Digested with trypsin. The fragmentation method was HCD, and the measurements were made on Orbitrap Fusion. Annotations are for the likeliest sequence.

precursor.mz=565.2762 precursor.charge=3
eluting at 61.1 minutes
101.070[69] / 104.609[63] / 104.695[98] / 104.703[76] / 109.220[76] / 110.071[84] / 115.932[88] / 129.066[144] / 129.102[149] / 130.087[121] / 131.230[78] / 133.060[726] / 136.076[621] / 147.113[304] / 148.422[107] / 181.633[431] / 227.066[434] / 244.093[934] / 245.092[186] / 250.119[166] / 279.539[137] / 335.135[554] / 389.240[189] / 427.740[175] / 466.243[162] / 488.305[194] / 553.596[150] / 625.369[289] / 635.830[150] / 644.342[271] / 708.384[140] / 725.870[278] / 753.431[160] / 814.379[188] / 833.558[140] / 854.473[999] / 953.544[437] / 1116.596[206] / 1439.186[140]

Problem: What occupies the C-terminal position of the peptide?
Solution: That is lysine (K).

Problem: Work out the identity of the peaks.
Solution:
mz,ion
147.11,y1
389.24,y3
488.31,y4
625.37,y5
753.43,y6
854.47,y7
427.74,y7(2+)
953.54,y8
1116.60,y9
644.34,y11(2+)
725.87,y12(2+)
244.09,b2
129.10,y1-H2O
130.09,y1-NH3
635.83,y11-NH3(2+)
227.07,b2-NH3
335.14,int. YGN
466.24,int. VTQH
101.07,immonium Q
110.07,immonium H
136.08,immonium Y

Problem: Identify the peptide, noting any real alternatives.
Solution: DQYGNYVTQHVLEK (very high, 99%)

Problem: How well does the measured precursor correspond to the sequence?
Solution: From the calculated m/z, 565.2775, an error of -2.3 ppm follows.